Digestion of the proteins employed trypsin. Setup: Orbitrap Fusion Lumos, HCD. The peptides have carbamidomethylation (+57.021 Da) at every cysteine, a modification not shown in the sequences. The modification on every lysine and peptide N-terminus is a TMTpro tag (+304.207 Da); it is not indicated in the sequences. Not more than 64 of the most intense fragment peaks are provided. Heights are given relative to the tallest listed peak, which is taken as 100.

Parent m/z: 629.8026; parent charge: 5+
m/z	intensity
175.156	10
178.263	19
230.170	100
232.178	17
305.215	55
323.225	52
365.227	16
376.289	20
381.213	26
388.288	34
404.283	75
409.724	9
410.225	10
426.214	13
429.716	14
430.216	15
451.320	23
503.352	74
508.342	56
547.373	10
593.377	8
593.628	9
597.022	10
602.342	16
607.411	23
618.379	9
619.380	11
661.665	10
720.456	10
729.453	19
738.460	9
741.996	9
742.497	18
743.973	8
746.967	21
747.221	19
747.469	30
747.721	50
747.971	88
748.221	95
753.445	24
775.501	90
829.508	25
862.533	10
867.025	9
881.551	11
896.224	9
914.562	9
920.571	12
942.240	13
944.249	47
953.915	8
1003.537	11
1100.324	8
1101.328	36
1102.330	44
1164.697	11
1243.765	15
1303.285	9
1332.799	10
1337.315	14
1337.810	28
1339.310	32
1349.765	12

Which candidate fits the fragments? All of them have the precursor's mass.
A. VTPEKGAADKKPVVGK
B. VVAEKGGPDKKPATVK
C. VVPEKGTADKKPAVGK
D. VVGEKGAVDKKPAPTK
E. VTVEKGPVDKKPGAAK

C. How many b and y ions does each candidate match? 5 for A, 5 for B, 10 for C, 7 for D and 4 for E.

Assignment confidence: very strong
Identified fragments: 305.215 is whole tag, 376.289 is a1, 404.283 is b1, 451.320 is y1, 503.352 is b2, 508.342 is y2, 547.373 is y7^3, 607.411 is y3, 729.453 is b4, 753.445 is b9^2, 775.501 is y5, 881.551 is y14^3